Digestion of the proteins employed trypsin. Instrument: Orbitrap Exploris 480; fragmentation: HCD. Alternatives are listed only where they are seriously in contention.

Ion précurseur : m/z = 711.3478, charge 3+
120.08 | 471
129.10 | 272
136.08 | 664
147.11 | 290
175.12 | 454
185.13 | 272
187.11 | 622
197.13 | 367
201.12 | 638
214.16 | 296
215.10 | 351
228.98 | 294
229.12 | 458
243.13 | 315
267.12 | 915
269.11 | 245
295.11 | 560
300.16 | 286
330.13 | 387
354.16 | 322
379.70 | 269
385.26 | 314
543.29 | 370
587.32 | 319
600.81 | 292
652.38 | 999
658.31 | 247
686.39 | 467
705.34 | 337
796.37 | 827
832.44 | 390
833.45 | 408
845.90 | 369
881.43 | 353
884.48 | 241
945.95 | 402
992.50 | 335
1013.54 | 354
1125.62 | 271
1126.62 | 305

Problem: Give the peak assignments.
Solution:
175.12  y1
379.70  y7 2+
543.29  y10 2+
600.81  y11 2+
658.31  y12 2+
796.37  y14 2+
845.90  y15 2+
881.43  y16 2+
945.95  y17 2+
354.16  b3-NH3
214.16  a2
705.34  prec-H2O 3+
300.16  internal EAV
120.08  immonium F

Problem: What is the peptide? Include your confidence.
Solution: QLEAVFEDDLVDSARPGDR, 99%